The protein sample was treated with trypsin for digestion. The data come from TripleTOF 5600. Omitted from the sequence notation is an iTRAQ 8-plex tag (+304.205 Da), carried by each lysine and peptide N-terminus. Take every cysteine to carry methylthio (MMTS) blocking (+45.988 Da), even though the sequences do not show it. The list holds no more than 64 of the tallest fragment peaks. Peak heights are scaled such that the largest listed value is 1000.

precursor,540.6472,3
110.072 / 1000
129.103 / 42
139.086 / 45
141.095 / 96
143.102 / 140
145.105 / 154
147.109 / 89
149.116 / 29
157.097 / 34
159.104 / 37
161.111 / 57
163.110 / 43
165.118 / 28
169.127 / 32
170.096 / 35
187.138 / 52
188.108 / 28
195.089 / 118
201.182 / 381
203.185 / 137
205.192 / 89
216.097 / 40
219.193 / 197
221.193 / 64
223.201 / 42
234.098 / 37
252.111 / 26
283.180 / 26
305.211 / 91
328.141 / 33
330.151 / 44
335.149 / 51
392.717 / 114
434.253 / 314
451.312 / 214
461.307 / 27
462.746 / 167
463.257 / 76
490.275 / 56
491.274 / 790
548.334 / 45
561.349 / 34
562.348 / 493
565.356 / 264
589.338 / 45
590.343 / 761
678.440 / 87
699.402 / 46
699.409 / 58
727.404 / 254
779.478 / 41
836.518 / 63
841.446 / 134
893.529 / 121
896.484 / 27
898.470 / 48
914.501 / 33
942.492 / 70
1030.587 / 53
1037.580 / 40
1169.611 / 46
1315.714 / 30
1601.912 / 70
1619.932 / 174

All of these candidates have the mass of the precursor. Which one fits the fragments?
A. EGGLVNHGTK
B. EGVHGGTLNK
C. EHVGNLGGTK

Option: B; peptide: EGVHGGTLNK.

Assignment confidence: firm
Assignments: H immonium (110.072), internal GV-CO (129.103), internal GV (157.097), internal GGT (216.097), y2++ (283.180), tag ion (305.211), b5++ (392.717), b1+ (434.253), y1+ (451.312), b7-H2O++ (462.746), b2+ (491.274), y2-NH3+ (548.334), a3+ (562.348), y2+ (565.356), b3+ (590.343), y3+ (678.440), a4+ (699.402), b4+ (727.404), y4+ (779.478), y5+ (836.518), b6+ (841.446), y6+ (893.529), b7+ (942.492), y7+ (1030.587), b8-H2O+ (1037.580), b9+ (1169.611), precursor+ (1619.932)